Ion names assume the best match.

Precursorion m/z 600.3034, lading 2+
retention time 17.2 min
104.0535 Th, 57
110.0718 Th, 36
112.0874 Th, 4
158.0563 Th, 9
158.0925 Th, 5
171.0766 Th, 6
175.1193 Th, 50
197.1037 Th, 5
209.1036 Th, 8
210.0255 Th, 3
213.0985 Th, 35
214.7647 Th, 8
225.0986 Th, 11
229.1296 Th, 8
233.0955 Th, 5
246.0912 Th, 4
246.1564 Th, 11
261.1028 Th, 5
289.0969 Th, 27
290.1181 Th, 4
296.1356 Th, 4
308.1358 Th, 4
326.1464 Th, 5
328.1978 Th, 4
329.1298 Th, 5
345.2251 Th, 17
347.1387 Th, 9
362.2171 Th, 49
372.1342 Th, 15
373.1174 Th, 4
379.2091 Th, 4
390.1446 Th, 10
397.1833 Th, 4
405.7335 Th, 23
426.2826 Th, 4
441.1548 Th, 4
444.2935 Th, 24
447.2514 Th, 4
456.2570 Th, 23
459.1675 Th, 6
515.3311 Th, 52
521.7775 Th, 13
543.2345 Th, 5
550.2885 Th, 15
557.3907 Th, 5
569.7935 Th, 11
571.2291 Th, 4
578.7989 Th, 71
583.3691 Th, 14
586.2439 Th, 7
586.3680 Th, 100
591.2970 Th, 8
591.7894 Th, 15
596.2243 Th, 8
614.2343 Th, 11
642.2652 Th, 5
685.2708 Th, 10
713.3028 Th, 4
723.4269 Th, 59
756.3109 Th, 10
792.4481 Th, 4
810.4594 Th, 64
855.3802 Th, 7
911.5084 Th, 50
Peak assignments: 175.12 y1 +R | 246.16 y2 +A | 345.23 y3 +V | 444.29 y4 +V | 515.33 y5 +A | 586.37 y6 +A | 723.43 y7 +H | 362.22 y7^2 | 810.46 y8 +S | 405.73 y8^2 | 911.51 y9 +T | 456.26 y9^2 | 521.78 y10^2 +M | 550.29 y11^2 +G | 158.06 b2 +[Carbamyl]-GG | 289.10 b3 +M | 390.14 b4 +T | 614.23 b6 +SH | 685.27 b7 +A | 756.31 b8 +A | 855.38 b9 +V | 158.09 y1-NH3 | 229.13 y2-NH3 | 328.20 y3-NH3 | 426.28 y4-H2O | 792.45 y8-H2O | 447.25 y9-H2O^2 | 372.13 b4-H2O | 459.17 b5-H2O | 596.22 b6-H2O | 261.10 a3 | 586.24 a6 | 591.30 prec-H2O^2 | 591.79 prec-NH3^2 | 197.10 internal SH-CO | 209.10 internal HA | 225.10 internal SH | 233.10 internal MT | 290.12 internal GMT | 296.14 internal SHA | 308.14 internal TSH-H2O | 326.15 internal TSH | 379.21 internal HAAV | 397.18 internal TSHA | 104.05 Imm-M | 110.07 Imm-H | 112.09 Imm-R-NH3
Possible sequences:
* [Carbamyl]-GGMTSHAAVVAR | 0.85
Formula: C48H82N18O16S
Monoisotopic mass: 1198.5877 Da
Bond coverage: 11 of 11
From protein: Pyruvate, phosphate dikinase (ppdK, A0A0S4KV12)
Stretches of unproven order: none

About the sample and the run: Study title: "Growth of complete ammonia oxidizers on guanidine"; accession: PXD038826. Material from Candidatus Nitrospira inopinata was analysed. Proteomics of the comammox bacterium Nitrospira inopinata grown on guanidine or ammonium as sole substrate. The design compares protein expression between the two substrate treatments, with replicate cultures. Cleaved with trypsin. The spectra come from Q Exactive HF, and fragmentation was by HCD.